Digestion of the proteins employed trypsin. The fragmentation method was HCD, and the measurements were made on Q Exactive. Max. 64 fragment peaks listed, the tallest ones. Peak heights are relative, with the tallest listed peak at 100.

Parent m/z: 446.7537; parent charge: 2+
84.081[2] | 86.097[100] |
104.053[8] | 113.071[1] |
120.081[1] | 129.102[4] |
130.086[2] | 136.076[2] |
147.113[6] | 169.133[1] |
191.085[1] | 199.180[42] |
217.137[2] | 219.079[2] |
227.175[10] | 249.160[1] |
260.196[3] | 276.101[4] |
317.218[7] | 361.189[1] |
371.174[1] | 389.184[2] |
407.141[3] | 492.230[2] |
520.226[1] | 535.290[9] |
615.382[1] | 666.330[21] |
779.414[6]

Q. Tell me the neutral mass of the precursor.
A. 891.493 Da, which is the difference m/z − 1.00728 multiplied by 2.

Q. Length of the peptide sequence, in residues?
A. Its length is 8 residues.

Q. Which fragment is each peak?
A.
84.081  immonium K-NH3
86.097  immonium L/I
104.053  immonium M
129.102  y1-H2O
130.086  y1-NH3
147.113  y1
191.085  int. MS-CO
199.180  a2
219.079  int. MS
227.175  b2
260.196  y2
276.101  int. SMG
317.218  y3
389.184  int. SMGL
407.141  int. MSMG
535.290  y5
666.330  y6
779.414  y7

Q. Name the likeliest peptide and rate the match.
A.
1) LLMSMGLK (0.99)

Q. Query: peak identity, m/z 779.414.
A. The peak at m/z 779.414 is the ion y7, which here means the last 7 residues (LMSMGLK), charge 1+.

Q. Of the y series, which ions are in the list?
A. y1, y2, y3, y5, y6 and y7.